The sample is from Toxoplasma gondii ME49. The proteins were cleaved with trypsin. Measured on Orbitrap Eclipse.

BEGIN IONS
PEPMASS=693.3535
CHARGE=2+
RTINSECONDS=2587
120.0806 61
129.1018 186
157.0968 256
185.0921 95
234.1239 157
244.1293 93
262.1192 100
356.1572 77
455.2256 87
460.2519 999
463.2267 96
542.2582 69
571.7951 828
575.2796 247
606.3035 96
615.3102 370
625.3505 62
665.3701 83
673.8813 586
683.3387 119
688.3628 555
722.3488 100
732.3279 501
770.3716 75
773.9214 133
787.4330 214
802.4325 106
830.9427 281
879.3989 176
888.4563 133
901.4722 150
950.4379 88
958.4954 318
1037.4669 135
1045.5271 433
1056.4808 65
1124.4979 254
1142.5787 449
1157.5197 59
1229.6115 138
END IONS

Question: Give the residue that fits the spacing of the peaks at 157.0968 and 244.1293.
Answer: Gap 87.0325: serine (S), residue mass 87.0320.

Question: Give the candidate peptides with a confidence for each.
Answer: GVSPSGNVLDPTSR (prob. 0.99)

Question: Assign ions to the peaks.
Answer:
- 129.1018: a2
- 157.0968: b2
- 185.0921: int(SP)
- 244.1293: b3
- 356.1572: int(PSGN)
- 455.2256: int(PSGNV)
- 460.2519: y4
- 571.7951: y11^2+
- 575.2796: y5
- 606.3035: y12-H2O^2+
- 615.3102: y12^2+
- 688.3628: y6
- 787.4330: y7
- 901.4722: y8
- 958.4954: y9
- 1045.5271: y10
- 1142.5787: y11
- 1229.6115: y12

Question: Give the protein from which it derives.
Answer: Peptidase, M28 family protein (TGME49_225850, S8F0T7), residues 1219 to 1232.